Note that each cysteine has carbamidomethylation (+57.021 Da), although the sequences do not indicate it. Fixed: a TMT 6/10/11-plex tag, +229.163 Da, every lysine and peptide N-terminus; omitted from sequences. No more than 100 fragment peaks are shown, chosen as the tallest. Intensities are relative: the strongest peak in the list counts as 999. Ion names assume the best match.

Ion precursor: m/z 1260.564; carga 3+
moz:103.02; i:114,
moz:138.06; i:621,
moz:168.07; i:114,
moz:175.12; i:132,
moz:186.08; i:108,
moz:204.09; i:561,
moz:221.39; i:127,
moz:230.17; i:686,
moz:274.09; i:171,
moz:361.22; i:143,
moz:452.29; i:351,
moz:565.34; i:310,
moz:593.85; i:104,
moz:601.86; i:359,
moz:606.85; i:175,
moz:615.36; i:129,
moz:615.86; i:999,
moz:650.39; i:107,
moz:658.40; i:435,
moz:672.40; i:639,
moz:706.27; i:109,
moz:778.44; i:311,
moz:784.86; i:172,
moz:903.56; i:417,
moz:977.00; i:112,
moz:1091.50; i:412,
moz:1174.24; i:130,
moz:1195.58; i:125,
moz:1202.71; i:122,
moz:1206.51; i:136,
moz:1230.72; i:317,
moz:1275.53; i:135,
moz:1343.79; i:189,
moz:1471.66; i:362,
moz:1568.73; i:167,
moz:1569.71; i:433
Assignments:
ion	m/z
y1	175.12
cleaved tag	230.17
y3	361.22
b4^2	452.29
b6^2	565.34
b7-18^2	606.85
b7^2	615.86
b8^2	672.40
b10^2	778.44
y14-98^2	784.86
b4	903.56
y9	1091.50
b17-17^2	1195.58
y10	1206.51
b8	1343.79
y13-98	1471.66
y14-98	1568.73
First choice: NTTKPETIPDM(ox)EDS(ph)PPVS(ph)DSEEQQESVR (90%)
PTMs: oxidation on M11, phosphorylation on S14 and phosphorylation on S18; Elemental formula: C144[13C]8H247N37[15N]2O66P2S; Calculated monoisotopic mass: 3778.6575 Da; Intensity explained: 57%; Backbone bonds with an ion: 9 of 27; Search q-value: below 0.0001; Protein: Death-inducer obliterator 1 (Dido1, Q8C9B9); Species: Mus musculus

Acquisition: Organism(s): Mus musculus. Sample details: method: TMT labelled, phosphopeptide enrichment, LC-MS/MS. Digestion: trypsin. Precursor fragmentation: HCD.